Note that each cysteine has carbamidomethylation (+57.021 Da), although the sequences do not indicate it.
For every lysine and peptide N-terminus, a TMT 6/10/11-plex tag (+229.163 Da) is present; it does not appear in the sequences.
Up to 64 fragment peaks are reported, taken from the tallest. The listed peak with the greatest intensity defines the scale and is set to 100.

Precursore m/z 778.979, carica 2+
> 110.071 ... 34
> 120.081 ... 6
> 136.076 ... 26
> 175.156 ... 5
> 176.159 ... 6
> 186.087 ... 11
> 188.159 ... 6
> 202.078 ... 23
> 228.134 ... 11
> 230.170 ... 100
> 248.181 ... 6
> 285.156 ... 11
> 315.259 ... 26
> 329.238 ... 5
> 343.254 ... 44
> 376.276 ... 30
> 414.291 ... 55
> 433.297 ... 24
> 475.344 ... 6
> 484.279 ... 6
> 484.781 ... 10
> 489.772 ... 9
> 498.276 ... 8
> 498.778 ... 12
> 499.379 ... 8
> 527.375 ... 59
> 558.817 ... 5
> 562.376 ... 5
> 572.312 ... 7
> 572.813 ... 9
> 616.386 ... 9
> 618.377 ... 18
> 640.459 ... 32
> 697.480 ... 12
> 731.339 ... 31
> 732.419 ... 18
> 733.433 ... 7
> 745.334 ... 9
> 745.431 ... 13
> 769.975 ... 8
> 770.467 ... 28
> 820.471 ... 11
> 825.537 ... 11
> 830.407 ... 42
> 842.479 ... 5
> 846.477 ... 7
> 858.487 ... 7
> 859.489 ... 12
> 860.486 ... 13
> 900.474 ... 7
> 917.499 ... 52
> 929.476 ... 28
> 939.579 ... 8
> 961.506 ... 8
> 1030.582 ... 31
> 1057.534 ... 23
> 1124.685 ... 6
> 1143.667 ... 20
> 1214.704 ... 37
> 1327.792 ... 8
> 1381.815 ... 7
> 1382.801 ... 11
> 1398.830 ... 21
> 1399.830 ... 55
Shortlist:
1. IALLGQNGQGK (99%)
Molecular formula: C63[13C]8H123N17[15N]2O19 | Cleavages seen: 9 of 10 | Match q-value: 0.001 | Measured neutral mass: 1555.943 Da | Residues whose order the peaks leave open: G8-Q9
Identified fragments: 186.087 = int(GQ) | 230.170 = whole tag | 315.259 = a1 | 343.254 = b1 | 376.276 = y1 | 414.291 = b2 | 433.297 = y2 | 499.379 = a3 | 527.375 = b3 | 618.377 = y4 | 640.459 = b4 | 697.480 = b5 | 732.419 = y5 | 769.975 = parent-H2O^2 | 770.467 = parent-NH3^2 | 825.537 = b6 | 860.486 = y6 | 900.474 = y7-NH3 | 917.499 = y7 | 939.579 = b7 | 1030.582 = y8 | 1143.667 = y9 | 1214.704 = y10

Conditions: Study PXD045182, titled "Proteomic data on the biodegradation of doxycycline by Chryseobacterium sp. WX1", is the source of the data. Sampled organism(s): Chryseobacterium sp. P567. Sample conditions: strain: WX1; material: cells; time: 24 h; medium: doxycycline degradation medium. The proteins underwent trypsin digestion. Peptides were fragmented with HCD and the spectra were recorded on Orbitrap Exploris 480.